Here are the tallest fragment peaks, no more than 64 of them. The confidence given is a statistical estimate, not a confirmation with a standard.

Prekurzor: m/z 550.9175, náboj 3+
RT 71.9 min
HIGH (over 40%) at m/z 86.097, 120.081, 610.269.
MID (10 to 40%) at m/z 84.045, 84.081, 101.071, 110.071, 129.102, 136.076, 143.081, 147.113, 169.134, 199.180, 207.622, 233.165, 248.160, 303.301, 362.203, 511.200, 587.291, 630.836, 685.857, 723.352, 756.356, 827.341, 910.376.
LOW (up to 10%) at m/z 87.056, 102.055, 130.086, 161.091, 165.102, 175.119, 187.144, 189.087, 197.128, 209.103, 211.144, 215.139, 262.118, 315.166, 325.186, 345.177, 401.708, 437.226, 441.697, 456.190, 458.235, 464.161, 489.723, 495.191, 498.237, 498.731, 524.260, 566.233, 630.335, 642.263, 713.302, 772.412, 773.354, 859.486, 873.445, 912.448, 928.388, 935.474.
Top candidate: FNAHGDANTIVC[Methylthio]NTK
Confidence: 99%
Mods: methylthio (MMTS) blocking on C12 | Elemental formula: C68H107N21O23S2 | Theoretical neutral mass: 1649.7290 Da | Backbone bonds with an ion: 10 of 14 | From protein: Galectin-1 (Lgals1, P16045) | Location: 50-64
Assigned peaks: [(147.113, "y1+"), (248.160, "y2+"), (362.203, "y3+"), (511.200, "y4+"), (610.269, "y5+"), (723.352, "y6+"), (262.118, "b2+"), (642.263, "b6+"), (713.302, "b7+"), (827.341, "b8+"), (928.388, "b9+"), (129.102, "y1-H2O+"), (130.086, "y1-NH3+"), (345.177, "y3-NH3+"), (910.376, "b9-H2O+"), (456.190, "b9-NH3++"), (187.144, "internal-TI-CO"), (197.128, "internal-TI-H2O"), (209.103, "internal-AH"), (215.139, "internal-TI"), (464.161, "internal-VC[Methylthio]NT"), (84.081, "imm(K-NH3)"), (86.097, "imm(L/I)"), (87.056, "imm(N)"), (110.071, "imm(H)"), (120.081, "imm(F)")]

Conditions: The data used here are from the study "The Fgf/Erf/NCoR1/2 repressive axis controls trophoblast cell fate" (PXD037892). Sample organism: Mus musculus. Sample details: strain: TSGFP trophoblast stem cell line; material: trophoblast stem cells; genotype: Tbl1x-3xFlag overexpression; treatment: PD0325901; dose: 3 µM; extract: anti-FLAG co-immunoprecipitation of nuclear extract, on-bead digest; method: Q Exactive HF. Digestion was done with trypsin. The experiment used HCD for fragmentation.